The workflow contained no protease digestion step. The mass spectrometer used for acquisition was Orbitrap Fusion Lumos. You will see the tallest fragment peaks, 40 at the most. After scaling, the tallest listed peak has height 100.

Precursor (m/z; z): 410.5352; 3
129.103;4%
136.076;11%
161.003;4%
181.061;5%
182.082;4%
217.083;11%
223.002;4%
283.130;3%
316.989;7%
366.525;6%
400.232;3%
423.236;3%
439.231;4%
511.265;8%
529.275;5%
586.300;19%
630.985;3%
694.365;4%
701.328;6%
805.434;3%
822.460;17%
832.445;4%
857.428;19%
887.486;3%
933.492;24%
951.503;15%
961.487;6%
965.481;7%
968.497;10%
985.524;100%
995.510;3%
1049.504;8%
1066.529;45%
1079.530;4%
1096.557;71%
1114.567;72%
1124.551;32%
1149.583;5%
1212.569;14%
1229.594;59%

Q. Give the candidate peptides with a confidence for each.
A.
* DEKRDFRTY: 99%

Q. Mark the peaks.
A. immonium Y 136.076 | y1 182.082 | a2 217.083 | y2 283.130 | int. KRD 400.232 | y3 439.231 | b4-H2O 511.265 | b4 529.275 | y4 586.300 | y5 701.328 | y6 857.428 | y7-NH3 968.497 | y7 985.524 | y8-H2O 1096.557 | y8 1114.567 | precursor 1229.594

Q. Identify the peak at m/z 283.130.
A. The identity of the m/z 283.130 peak is y2: the last 2 residues (TY), charge 1+.

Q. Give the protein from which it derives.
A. Serine/threonine-protein kinase PLK1 (PLK1, P53350), residues 554 to 562.

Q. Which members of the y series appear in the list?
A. y1, y2, y3, y4, y5, y6, y7 and y8.